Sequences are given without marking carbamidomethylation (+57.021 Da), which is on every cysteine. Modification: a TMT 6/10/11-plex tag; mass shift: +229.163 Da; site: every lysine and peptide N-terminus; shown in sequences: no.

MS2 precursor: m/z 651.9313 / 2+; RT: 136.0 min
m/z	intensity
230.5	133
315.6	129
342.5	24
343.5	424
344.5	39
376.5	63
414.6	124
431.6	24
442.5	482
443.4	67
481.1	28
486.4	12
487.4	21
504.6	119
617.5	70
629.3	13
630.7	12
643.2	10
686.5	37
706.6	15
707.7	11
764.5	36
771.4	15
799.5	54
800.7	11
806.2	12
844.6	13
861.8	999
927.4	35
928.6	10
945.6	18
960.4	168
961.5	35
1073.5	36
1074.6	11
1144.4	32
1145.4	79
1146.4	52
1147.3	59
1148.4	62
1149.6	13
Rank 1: LVPFIQK (confidence 50%); LVPFLQK (confidence 50%)
Mass alone cannot separate the I and L versions.
Measured neutral mass: 1301.848 Da
Peak assignments, taking the likeliest candidate:
a1+ 315.6
b1+ 343.5
y1+ 376.5
a2+ 414.6
y5++ 431.6
b2+ 442.5
b2+ isotope 443.4
y6++ 481.1
y2-NH3+ 487.4
y2+ 504.6
y3+ 617.5
b4+ 686.5
y4+ 764.5
b5+ 799.5
b5+ isotope 800.7
y5+ 861.8
y6+ 960.4
y6+ isotope 961.5

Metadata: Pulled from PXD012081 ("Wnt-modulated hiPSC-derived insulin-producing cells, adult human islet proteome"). Taxon: Homo sapiens. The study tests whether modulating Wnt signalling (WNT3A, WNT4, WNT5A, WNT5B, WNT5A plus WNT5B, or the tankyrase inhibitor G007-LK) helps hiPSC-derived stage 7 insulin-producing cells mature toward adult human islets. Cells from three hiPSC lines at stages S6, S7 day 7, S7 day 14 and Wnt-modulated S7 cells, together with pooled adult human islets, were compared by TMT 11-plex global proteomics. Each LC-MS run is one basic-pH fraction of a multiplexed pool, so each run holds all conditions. Sample conditions: run type: fraction series; material: hiPSC-derived pancreatic endocrine cells and adult pancreatic islets (mixed in TMT pool); extract: basic pH reversed-phase peptide fraction. Protein digestion was performed with trypsin. Mass spectrometer: Orbitrap Fusion. Fragmentation method: CID. The fragment scans are low resolution (about ±0.5 m/z).